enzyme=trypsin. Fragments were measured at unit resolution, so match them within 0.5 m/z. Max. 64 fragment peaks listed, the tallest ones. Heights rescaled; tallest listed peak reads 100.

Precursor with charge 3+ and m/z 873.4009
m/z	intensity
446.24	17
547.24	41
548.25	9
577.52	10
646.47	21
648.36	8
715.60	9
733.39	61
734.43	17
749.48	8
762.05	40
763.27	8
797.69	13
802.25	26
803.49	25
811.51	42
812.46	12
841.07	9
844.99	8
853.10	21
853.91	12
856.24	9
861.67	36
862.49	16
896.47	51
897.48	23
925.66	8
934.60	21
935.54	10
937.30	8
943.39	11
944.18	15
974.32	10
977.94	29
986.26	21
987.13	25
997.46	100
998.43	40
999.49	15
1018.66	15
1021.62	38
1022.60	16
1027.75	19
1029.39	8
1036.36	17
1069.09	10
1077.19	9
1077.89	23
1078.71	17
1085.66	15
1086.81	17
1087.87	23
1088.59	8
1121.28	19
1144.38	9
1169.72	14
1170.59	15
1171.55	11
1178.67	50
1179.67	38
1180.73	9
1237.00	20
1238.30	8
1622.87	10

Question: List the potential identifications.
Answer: VYDAQATDGGDKDEGVTYSVTGGANK, 99%

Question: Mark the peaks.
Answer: 446.24 y5, 547.24 y6, 548.25 y6 13C, 577.52 y12^2, 646.47 y7, 648.36 b6, 733.39 y8, 734.43 y8 13C, 762.05 b15^2, 811.51 b16^2, 853.10 b17-18^2, 861.67 b17^2, 896.47 y9, 897.48 y9 13C, 934.60 b18-18^2, 943.39 b18^2, 986.26 y20^2, 987.13 b19^2, 997.46 y10, 998.43 y10 13C, 1021.62 y21^2, 1036.36 b20^2, 1085.66 y22^2, 1121.28 y23^2, 1178.67 y24^2, 1237.00 b25^2

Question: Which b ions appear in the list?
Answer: b6, b15, b16, b17, b18, b19, b20 and b25.